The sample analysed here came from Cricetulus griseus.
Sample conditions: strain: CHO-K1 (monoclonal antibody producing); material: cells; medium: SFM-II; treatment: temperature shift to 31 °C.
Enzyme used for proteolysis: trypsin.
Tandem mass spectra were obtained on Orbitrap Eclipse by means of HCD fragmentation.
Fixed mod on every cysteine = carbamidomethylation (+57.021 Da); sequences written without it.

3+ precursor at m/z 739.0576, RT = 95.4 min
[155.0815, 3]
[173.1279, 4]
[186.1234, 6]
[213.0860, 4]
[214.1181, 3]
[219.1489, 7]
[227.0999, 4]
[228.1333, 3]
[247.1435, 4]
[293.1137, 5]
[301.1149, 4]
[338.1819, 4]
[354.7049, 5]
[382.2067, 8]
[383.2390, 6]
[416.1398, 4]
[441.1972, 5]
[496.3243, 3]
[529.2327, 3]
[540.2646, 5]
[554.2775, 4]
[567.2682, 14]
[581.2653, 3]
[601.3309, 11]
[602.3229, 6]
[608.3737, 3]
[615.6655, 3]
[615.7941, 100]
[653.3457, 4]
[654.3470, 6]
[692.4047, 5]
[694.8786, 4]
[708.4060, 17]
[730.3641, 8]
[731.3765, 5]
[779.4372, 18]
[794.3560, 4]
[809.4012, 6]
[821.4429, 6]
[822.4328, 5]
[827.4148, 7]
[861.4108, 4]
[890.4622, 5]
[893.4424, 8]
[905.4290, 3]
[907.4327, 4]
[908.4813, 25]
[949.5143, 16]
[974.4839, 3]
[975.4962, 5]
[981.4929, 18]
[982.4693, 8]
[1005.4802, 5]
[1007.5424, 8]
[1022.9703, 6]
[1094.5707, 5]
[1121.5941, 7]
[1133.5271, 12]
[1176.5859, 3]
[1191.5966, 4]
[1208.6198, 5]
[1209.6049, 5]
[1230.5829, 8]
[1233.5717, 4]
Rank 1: VPDLDISSPGINVEAPDIHVK
P(correct): 99%
Monoisotopic mass: 2214.1532 Da; Intensity explained: 34%; Backbone bonds with an ion: 11 of 20; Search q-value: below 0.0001; Neutral mass: 2214.151 Da
Identified fragments: 383.2390 [y3], 496.3243 [y4], 708.4060 [y6], 354.7049 [y6^2], 779.4372 [y7], 908.4813 [y8], 1007.5424 [y9], 1121.5941 [y10], 694.8786 [y13^2], 540.2646 [b5], 653.3457 [b6], 827.4148 [b8], 981.4929 [b10], 1094.5707 [b11], 1208.6198 [b12], 890.4622 [y8-H2O], 809.4012 [b8-H2O], 1191.5966 [b12-NH3], 382.2067 [PGIN internal], 441.1972 [PDLD internal], 554.2775 [PDLDI internal]